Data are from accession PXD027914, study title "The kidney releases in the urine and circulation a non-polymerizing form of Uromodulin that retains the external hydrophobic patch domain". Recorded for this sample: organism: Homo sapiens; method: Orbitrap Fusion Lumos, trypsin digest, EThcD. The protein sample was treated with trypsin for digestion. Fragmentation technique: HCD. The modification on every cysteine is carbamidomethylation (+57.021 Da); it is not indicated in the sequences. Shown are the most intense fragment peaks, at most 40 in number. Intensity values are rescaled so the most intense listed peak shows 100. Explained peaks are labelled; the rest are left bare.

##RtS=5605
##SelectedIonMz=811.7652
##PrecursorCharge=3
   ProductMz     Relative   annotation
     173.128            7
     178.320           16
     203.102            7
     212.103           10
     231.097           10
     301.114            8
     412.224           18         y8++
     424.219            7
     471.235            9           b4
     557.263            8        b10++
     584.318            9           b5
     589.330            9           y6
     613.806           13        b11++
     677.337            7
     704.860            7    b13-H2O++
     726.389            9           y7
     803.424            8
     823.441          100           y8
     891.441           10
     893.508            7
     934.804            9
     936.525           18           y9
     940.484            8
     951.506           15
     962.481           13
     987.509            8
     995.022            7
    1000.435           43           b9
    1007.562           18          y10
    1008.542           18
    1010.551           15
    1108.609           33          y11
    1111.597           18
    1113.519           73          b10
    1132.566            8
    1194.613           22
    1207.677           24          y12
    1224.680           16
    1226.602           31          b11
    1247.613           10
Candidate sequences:
1. AVYHIEDGDIIVTALPHQVSGAK	99%
Modified residues: none | Monoisotopic mass: 2432.2700 Da | Precursor mass error: +1.6 ppm | Explained intensity: 61% | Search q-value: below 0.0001 | Observed mass: 2432.274 Da | Residues whose order the peaks leave open: A1-H4, E6-D9, Q18-K23